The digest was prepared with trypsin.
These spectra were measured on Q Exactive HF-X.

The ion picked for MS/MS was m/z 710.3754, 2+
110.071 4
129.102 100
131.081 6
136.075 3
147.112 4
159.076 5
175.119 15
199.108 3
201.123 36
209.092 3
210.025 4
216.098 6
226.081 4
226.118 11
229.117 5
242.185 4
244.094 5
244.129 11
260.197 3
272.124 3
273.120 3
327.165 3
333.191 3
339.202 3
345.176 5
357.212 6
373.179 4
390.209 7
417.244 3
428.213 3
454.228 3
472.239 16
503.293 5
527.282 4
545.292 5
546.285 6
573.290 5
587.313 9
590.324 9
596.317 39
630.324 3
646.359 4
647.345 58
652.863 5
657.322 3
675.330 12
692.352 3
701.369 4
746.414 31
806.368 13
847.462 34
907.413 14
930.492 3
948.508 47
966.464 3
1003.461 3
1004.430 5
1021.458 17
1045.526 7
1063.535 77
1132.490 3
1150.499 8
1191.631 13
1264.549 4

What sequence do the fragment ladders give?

From precursor m/z 710.3754 and charge 2+, the neutral mass comes to 1418.736 Da.

y series from the C-terminal end, starting value H2O + H+ (19.018):
y1 175.119: +156.101 = R
y3 390.209: +215.090 = a gap (could be N + T, or Q + S, in either order)
y4 503.293: +113.084 = L/I
y5 590.324: +87.031 = S
y6 647.345: +57.021 = G
y7 746.414: +99.069 = V
y8 847.462: +101.048 = T
y9 948.508: +101.046 = T
y10 1063.535: +115.027 = D
y11 1191.631: +128.096 = K
How far from the last y ion to MH+? 228.11 = a gap (could be D + L/I, or E + V, or M + P, in either order)

We read the b series from the N-terminus, starting from a proton (1.007):
b2 229.117: +228.110 = a gap (could be D + L/I, or E + V, or M + P, in either order)
b3 357.212: +128.095 = K
b4 472.239: +115.027 = D
b5 573.290: +101.051 = T

Sequence with mass gaps: <228.110>KDTTVGSL<215.090>R. L stands for leucine or isoleucine, which have the same mass.

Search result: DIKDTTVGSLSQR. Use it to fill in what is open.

- DI: calculated 228.111, observed 228.110
- SQ: calculated 215.091, observed 215.090
The peptide's calculated mass is 1418.737 Da.

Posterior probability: 99%
Peak labels: 175.119: y1, 201.123: a2, 216.098: SQ internal, 229.117: b2, 242.185: IK internal, 244.129: KD internal, 327.165: KDT-H2O internal, 339.202: b3-H2O, 345.176: KDT internal, 357.212: b3, 373.179: y3-NH3, 390.209: y3, 454.228: b4-H2O, 472.239: b4, 503.293: y4, 545.292: a5, 573.290: b5, 587.313: y11-H2O++, 590.324: y5, 596.317: y11++, 630.324: y6-NH3, 647.345: y6, 652.863: y12++, 701.369: parent-H2O++, 746.414: y7, 847.462: y8, 930.492: y9-H2O, 948.508: y9, 1045.526: y10-H2O, 1063.535: y10, 1191.631: y11